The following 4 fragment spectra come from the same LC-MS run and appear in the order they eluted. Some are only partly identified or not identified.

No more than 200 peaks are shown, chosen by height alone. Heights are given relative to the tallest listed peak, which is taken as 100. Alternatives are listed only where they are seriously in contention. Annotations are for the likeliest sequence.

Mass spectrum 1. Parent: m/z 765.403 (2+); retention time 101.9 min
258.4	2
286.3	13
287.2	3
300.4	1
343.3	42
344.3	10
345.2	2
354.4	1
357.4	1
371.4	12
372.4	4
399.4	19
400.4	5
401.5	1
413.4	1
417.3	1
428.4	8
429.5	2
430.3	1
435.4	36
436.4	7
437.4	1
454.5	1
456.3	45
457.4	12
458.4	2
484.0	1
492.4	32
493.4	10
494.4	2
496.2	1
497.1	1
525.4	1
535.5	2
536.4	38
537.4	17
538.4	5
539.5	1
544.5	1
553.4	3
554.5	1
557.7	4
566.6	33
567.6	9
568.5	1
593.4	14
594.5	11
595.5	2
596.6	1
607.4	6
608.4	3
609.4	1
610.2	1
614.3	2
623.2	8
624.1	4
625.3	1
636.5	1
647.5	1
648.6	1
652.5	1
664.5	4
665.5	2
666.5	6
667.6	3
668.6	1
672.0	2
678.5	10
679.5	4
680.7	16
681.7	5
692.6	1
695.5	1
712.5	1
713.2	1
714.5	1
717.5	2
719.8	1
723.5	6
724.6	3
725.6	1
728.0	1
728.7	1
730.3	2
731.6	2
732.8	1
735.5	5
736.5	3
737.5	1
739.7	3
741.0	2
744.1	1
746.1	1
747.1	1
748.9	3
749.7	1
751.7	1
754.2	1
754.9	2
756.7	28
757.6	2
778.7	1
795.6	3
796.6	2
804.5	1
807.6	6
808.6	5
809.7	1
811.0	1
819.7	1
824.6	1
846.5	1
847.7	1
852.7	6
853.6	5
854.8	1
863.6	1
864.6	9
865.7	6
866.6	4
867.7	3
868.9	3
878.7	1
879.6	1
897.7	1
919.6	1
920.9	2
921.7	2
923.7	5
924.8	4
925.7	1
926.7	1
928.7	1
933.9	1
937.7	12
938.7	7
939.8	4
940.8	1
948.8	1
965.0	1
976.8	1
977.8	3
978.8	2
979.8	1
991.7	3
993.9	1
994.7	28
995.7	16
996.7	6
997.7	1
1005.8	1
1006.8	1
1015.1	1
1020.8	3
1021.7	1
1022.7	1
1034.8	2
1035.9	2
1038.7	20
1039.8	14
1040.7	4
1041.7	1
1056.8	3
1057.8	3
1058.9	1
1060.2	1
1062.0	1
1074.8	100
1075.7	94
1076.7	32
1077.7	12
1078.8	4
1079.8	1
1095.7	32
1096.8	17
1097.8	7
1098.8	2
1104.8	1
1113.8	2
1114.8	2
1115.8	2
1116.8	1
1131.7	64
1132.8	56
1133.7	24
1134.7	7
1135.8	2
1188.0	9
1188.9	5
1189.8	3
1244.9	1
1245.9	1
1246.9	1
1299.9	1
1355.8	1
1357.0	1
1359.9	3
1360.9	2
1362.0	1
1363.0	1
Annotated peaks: y3 +PYR = 435.4; y4 +T = 536.4; y5 +A = 607.4; y6 +A = 678.5; y7 +E = 807.6; y10 +PGL = 1074.8; y11 +I = 1188.0; y12 +D[+57.0215] = 1359.9; y12^2 = 680.7; b3 +AVD[+57.0215] = 343.3; b4 +I = 456.3; b5 +P = 553.4; b7 +GL = 723.5; b8 +E = 852.7; b9 +A = 923.7; b10 +A = 994.7; b11 +T = 1095.7; y10-H2O = 1056.8; b6-NH3 = 593.4; a4 = 428.4; prec-H2O^2 = 756.7; y3 13C = 436.4; b4 13C = 457.4; y4 13C = 537.4; b5 13C = 554.5; y5 13C = 608.4; y6 13C = 679.5; b7 13C = 724.6; b10 13C = 995.7; b11 13C = 1096.8; y11 13C = 1188.9; y12 13C = 1360.9
ID: AVD[+57.0215]IPGLEAATPYR
Conf.: 35%
Alternatives: [+57.0215]-AVDIPGLEAATPYR 35%; something unlisted 30%
These differ only in where the modification sits.

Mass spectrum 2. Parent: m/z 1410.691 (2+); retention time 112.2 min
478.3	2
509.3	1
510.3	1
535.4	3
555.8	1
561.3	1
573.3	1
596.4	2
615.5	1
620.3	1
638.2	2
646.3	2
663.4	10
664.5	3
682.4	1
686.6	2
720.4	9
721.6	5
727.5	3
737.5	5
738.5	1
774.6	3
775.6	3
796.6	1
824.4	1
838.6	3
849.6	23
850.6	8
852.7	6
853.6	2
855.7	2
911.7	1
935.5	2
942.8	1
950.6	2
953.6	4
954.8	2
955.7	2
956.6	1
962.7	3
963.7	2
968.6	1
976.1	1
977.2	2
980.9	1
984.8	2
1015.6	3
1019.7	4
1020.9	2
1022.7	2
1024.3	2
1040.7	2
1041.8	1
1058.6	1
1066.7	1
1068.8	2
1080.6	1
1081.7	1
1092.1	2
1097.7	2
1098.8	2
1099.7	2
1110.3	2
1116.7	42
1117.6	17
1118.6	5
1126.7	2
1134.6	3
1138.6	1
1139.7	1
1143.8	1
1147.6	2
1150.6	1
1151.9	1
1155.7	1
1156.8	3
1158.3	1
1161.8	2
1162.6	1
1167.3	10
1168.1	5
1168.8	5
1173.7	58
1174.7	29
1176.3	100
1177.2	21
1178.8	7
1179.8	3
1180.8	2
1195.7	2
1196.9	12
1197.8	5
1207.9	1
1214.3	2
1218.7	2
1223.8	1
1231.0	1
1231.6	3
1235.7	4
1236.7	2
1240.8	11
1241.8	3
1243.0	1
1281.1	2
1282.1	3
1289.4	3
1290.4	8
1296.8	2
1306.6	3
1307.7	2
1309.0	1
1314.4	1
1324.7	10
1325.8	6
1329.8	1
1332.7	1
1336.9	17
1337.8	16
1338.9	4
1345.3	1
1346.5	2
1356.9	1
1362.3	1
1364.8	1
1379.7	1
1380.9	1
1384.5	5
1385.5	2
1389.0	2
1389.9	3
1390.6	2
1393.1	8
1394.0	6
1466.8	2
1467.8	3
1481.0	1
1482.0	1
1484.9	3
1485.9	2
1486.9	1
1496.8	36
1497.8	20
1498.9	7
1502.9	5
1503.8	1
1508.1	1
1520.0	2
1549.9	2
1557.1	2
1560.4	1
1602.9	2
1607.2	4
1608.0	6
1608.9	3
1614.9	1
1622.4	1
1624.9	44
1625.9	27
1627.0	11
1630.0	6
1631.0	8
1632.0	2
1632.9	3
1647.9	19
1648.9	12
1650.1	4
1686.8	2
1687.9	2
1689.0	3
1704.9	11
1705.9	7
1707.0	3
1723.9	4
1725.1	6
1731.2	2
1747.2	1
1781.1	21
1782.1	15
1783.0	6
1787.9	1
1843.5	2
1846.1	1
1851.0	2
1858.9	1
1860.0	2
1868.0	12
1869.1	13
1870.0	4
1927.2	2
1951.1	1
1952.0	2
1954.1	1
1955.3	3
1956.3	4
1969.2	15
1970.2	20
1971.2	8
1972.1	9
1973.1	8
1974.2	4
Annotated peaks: y4 = 478.3; y6 +GQ = 663.4; y7 +E[+57.0215] = 849.6; y8 +I = 962.7; y9 +G = 1019.7; y10 +P = 1116.7; y11 +G = 1173.7; y12 +Y = 1336.9; y13 +C[+57.0215] = 1496.8; y14 +Q = 1624.9; y15 +V = 1723.9; y16 +G = 1781.1; y17 +S = 1868.0; y18 +T = 1969.2; y20^2 +VD = 1092.1; y22^2 +PA = 1176.3; y23^2 +E = 1240.8; y24^2 +V = 1290.4; b7 = 737.5; b8 +D = 852.7; b9 +T = 953.6; b10 +S = 1040.7; b12 +GV = 1196.9; b13 +Q = 1324.7; b14 +C[+57.0215] = 1484.9; b15 +Y = 1647.9; b16 +G = 1704.9; y10-NH3 = 1099.7; y11-NH3 = 1156.8; y17-NH3 = 1851.0; y18-NH3 = 1952.0; y22-H2O^2 = 1167.3; b7-NH3 = 720.4; b12-H2O = 1178.8; b14-NH3 = 1467.8; b15-H2O = 1630.0; b16-NH3 = 1687.9; a12 = 1168.8; y6 13C = 664.5; b7-NH3 13C = 721.6; b7 13C = 738.5; y7 13C = 850.6; b8 13C = 853.6; b9 13C = 954.8; y8 13C = 963.7; y9 13C = 1020.9; b10 13C = 1041.8; y10 13C = 1117.6; y11 13C = 1174.7; b12 13C = 1197.8; b13 13C = 1325.8; y12 13C = 1337.8; b14 13C = 1485.9; y13 13C = 1497.8; y14 13C = 1625.9; b15 13C = 1648.9; b16-NH3 13C = 1689.0; y16 13C = 1782.1; y17 13C = 1869.1; y18 13C = 1970.2
ID: LQVEPAVDTSGVQC[+57.0215]YGPGIE[+57.0215]GQGVFR
Conf.: 60%
Alternatives: something unlisted 40%

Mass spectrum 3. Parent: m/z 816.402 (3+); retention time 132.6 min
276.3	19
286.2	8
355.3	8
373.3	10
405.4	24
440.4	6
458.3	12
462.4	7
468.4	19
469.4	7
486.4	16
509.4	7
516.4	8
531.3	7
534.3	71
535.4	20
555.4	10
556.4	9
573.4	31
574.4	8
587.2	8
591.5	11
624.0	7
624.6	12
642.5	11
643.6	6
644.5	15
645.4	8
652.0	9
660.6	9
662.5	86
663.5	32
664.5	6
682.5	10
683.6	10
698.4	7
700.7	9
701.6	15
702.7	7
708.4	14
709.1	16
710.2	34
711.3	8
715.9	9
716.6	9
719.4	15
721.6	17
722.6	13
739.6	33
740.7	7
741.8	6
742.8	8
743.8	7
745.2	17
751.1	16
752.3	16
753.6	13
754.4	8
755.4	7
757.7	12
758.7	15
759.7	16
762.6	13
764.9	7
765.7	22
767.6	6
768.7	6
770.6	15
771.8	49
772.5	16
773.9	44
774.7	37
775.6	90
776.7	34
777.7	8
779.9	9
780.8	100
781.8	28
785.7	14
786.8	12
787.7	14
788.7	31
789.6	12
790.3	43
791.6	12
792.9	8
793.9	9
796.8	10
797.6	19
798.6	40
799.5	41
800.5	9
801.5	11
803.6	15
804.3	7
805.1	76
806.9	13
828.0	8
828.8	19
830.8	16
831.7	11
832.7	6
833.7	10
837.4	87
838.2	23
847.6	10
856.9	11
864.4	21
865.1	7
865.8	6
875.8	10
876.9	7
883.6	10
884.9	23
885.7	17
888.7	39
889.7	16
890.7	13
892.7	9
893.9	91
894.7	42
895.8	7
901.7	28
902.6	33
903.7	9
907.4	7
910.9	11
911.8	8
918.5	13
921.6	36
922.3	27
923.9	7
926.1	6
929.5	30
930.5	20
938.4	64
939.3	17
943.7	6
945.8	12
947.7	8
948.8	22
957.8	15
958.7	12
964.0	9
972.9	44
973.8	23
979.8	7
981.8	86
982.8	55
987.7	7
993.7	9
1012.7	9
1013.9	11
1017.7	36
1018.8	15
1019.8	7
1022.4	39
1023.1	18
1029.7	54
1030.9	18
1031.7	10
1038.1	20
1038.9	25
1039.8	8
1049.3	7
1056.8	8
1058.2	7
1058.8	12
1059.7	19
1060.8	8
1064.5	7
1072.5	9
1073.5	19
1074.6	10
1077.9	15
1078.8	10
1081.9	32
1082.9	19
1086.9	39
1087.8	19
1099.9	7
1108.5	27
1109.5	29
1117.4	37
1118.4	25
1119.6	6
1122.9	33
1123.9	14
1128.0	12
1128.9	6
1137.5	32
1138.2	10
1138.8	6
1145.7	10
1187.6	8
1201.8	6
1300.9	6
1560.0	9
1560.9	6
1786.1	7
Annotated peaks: y2 +TR = 276.3; y3 +E = 405.4; y4 +E = 534.3; y5 +Q = 662.5; y6 +L = 775.6; y7 +L = 888.7; y8 +E = 1017.7; y8^2 = 509.4; y9 +Q = 1145.7; y10^2 +T = 624.0; y11^2 +D[+57.0215] = 710.2; y12^2 +Q = 773.9; y13^2 +L = 830.8; y15^2 +SQ = 938.4; y16^2 +S = 981.8; y17^2 +L = 1038.1; y18^2 +S = 1081.9; y19^2 +A = 1117.4; b3 +DVA = 286.2; b4 +S = 373.3; b5 +L = 486.4; b6 +S = 573.4; b9 +SQL = 901.7; b10 +Q = 1029.7; b11 +D[+57.0215] = 1201.8; b12^2 +T = 652.0; b13^2 +Q = 715.9; b14 +E = 1560.0; b14^2 = 780.8; b15^2 +L = 837.4; b16 +L = 1786.1; b16^2 = 893.9; b17^2 +Q = 957.8; b18^2 +E = 1022.4; b19^2 +E = 1086.9; b20^2 +T = 1137.5; y4-H2O = 516.4; y5-H2O = 644.5; b4-H2O = 355.3; b5-H2O = 468.4; b6-H2O = 555.4; b8-H2O = 770.6; b9-H2O = 883.6; b14-H2O^2 = 771.8; b5-H2O 13C = 469.4; y4 13C = 535.4; b6 13C = 574.4; y5 13C = 663.5; y6 13C = 776.7; y7 13C = 889.7; y8 13C = 1018.8; b10 13C = 1030.9; b14 13C = 1560.9
ID: DVASLSSQLQD[+57.0215]TQELLQEETR
Conf.: 65%
Alternatives: something unlisted 35%

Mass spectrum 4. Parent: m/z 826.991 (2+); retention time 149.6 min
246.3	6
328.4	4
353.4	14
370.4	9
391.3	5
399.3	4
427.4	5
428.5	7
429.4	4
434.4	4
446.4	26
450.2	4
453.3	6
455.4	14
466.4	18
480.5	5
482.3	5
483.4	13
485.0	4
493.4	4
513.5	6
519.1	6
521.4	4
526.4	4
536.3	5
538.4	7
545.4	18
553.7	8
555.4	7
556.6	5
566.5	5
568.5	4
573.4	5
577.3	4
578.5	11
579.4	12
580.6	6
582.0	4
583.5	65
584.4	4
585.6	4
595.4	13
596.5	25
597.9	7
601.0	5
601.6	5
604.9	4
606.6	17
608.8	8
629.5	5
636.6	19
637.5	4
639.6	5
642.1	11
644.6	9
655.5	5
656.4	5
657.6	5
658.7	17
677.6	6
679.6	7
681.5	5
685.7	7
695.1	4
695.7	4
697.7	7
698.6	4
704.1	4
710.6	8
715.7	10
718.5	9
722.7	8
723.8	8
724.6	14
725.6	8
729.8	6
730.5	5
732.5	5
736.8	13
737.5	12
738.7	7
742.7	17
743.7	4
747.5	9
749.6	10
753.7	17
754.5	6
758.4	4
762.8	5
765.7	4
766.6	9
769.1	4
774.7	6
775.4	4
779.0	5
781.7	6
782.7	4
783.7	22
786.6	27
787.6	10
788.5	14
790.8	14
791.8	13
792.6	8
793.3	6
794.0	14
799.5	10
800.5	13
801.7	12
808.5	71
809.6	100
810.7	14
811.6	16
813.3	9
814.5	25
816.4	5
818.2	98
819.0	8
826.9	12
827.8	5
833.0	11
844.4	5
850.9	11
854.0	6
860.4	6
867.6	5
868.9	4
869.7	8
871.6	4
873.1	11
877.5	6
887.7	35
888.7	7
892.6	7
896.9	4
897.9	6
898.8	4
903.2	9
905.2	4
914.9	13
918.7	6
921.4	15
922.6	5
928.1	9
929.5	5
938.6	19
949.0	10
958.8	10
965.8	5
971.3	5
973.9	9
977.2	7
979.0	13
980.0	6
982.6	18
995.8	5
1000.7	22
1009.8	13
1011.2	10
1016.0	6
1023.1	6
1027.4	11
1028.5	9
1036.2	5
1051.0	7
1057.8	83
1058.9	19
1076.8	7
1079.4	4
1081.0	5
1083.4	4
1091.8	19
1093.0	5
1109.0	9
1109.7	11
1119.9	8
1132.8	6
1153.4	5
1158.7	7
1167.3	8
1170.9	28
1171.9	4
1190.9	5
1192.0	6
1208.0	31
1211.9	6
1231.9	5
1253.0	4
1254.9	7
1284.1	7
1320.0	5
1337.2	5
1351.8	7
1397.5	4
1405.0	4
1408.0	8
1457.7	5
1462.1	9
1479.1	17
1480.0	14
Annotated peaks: y2 +AR = 246.3; y4 +EA = 446.4; y5 +V = 545.4; y6 +L = 658.7; y7 +Q = 786.6; y8 +T = 887.7; y9 +L = 1000.7; y10 +G = 1057.8; y11 +L = 1170.9; b3 +[+57.0215]-QAL = 370.4; b4 +L = 483.4; b5 +L = 596.5; b7 +GL = 766.6; b8 +T = 867.6; b9 +Q = 995.8; b10 +L = 1109.0; b11 +V = 1208.0; b13 +EA = 1408.0; b14 +A = 1479.1; b3-NH3 = 353.4; b4-NH3 = 466.4; b5-H2O = 578.5; b5-NH3 = 579.4; b6-NH3 = 636.6; b7-NH3 = 749.6; b10-NH3 = 1091.8; b11-NH3 = 1190.9; b14-NH3 = 1462.1; a4 = 455.4; prec-H2O^2 = 818.2; b6-NH3 13C = 637.5; y7 13C = 787.6; y8 13C = 888.7; y10 13C = 1058.9; b10-NH3 13C = 1093.0; y11 13C = 1171.9; b14 13C = 1480.0
ID: [+57.0215]-QALLLGLTQLVEAAR
Conf.: 55%
Alternatives: something unlisted 45%

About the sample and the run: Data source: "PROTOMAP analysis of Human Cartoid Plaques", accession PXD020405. This one is from Homo sapiens. The sample: material: carotid atherosclerotic plaque tissue; clinical group: carotid atherosclerosis; method: SDS-PAGE in-gel tryptic digest, label-free LC-MS/MS; fraction: gel band 1. Protease for the digest: trypsin. Ion dissociation was performed by CID. MS2 resolution: low (0.5 m/z tolerance).